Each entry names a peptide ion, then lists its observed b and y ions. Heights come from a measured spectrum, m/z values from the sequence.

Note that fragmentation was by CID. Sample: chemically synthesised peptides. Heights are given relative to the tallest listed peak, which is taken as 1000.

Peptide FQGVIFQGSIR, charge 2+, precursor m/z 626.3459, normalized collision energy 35
276.134/300 <b2>,
288.203/20 <y2>,
333.156/140 <b3>,
375.235/40 <y3>,
432.257/430 <y4>,
488.782/20 <y9(2+)>,
545.308/150 <b5>,
552.812/70 <y10(2+)>,
560.315/160 <y5>,
692.377/50 <b6>,
707.383/610 <y6>,
820.468/1000 <y7>,
877.457/20 <b8>,
919.536/90 <y8>,
964.489/20 <b9>,
976.557/890 <y9>,
1077.573/20 <b10>

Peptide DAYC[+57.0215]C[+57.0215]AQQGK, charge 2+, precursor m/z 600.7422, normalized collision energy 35
187.071/10 <b2>,
204.134/80 <y2>,
332.193/120 <y3>,
350.135/80 <b3>,
426.179/110 <y7(2+)>,
460.251/150 <y4>,
507.710/1000 <y8(2+)>,
510.165/90 <b4>,
531.289/130 <y5>,
543.229/90 <y9(2+)>,
670.196/50 <b5>,
691.319/330 <y6>,
741.233/50 <b6>,
851.350/440 <y7>,
869.292/110 <b7>,
997.350/130 <b8>,
1014.413/50 <y8>,
1054.372/40 <b9>

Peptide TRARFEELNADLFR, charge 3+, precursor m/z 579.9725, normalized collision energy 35
175.119/60 <y1>,
243.151/40 <b4(2+)>,
258.156/10 <b2>,
316.685/20 <b5(2+)>,
322.187/30 <y2>,
381.206/100 <b6(2+)>,
435.271/550 <y3>,
445.728/170 <b7(2+)>,
485.294/10 <b4>,
502.270/30 <b8(2+)>,
550.298/120 <y4>,
553.777/30 <y9(2+)>,
559.291/70 <b9(2+)>,
594.810/40 <b10(2+)>,
621.336/120 <y5>,
627.312/10 <y10(2+)>,
632.363/10 <b5>,
652.323/1000 <b11(2+)>,
705.362/10 <y11(2+)>,
708.865/220 <b12(2+)>,
735.378/170 <y6>,
740.881/110 <y12(2+)>,
782.399/240 <b13(2+)>,
848.462/110 <y7>,
977.505/60 <y8>

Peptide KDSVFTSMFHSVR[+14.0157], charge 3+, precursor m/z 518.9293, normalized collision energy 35
166.084/10 <b3(2+)>,
189.135/60 <y1>,
215.618/30 <b4(2+)>,
244.129/40 <b2>,
256.651/50 <y4(2+)>,
288.203/50 <y2>,
289.153/20 <b5(2+)>,
330.185/100 <y5(2+)>,
331.161/50 <b3>,
339.676/10 <b6(2+)>,
375.235/210 <y3>,
383.193/190 <b7(2+)>,
395.705/40 <y6(2+)>,
430.230/150 <b4>,
439.221/130 <y7(2+)>,
448.713/80 <b8(2+)>,
489.745/120 <y8(2+)>,
512.294/210 <y4>,
563.279/210 <y9(2+)>,
577.298/90 <b5>,
590.776/110 <b10(2+)>,
612.813/60 <y10(2+)>,
634.292/40 <b11(2+)>,
656.329/470 <y11(2+)>,
659.362/170 <y5>,
678.346/30 <b6>,
683.827/20 <b12(2+)>,
713.843/1000 <y12(2+)>,
765.378/30 <b7>,
790.403/60 <y6>,
877.435/50 <y7>,
896.418/70 <b8>,
978.483/30 <y8>,
1043.487/30 <b9>,
1125.551/20 <y9>